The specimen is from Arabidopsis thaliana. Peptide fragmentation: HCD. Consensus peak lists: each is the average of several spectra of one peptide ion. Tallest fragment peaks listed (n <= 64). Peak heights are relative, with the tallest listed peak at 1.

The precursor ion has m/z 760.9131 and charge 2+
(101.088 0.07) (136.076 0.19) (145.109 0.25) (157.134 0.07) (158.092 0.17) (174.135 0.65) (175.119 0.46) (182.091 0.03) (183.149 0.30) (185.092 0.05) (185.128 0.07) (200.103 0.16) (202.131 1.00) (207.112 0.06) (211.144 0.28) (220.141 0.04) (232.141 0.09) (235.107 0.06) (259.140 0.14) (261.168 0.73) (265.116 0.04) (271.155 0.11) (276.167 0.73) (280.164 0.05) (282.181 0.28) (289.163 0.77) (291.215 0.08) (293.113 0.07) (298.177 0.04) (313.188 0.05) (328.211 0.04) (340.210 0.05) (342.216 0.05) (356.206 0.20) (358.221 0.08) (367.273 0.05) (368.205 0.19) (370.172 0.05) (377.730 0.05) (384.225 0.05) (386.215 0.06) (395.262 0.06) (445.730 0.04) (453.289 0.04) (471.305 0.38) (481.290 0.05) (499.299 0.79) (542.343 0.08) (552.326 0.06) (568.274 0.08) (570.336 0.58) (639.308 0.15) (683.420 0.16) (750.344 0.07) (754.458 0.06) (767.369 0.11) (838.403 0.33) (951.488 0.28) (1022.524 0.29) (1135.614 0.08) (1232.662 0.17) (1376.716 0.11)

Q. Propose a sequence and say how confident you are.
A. {"(itraq4)-GSPLALAQAYETR": "very high, 99%"}

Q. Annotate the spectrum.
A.
b1: 202.131
b4: 499.299
b2: 289.163
a2: 261.168
y2: 276.167
a1: 174.135
b5: 570.336
y1: 175.119
a4: 471.305
y7: 838.403
internal PL-CO: 183.149
y9: 1022.524
internal PL: 211.144
y8: 951.488
internal PLA: 282.181
intact tag: 145.109
immonium Y: 136.076
b3-H2O: 368.205
y1-NH3: 158.092
y11: 1232.662
b6: 683.420
internal AQ: 200.103
y5: 639.308
y2-NH3: 259.140
b2-H2O: 271.155
y6: 767.369
a3: 358.221
a5: 542.343
y10: 1135.614
y4: 568.274
internal YE: 293.113
y6-NH3: 750.344
internal LA: 185.128
internal LA-CO: 157.134
internal AY-CO: 207.112
internal AY: 235.107
b5-H2O: 552.326
internal PLAL: 395.262
b7: 754.458
b3: 386.215
internal ALAQ: 384.225
b4-H2O: 481.290
internal SP: 185.092
internal LAQ: 313.188
internal SPL-H2O: 280.164
internal YE-CO: 265.116
internal SPL: 298.177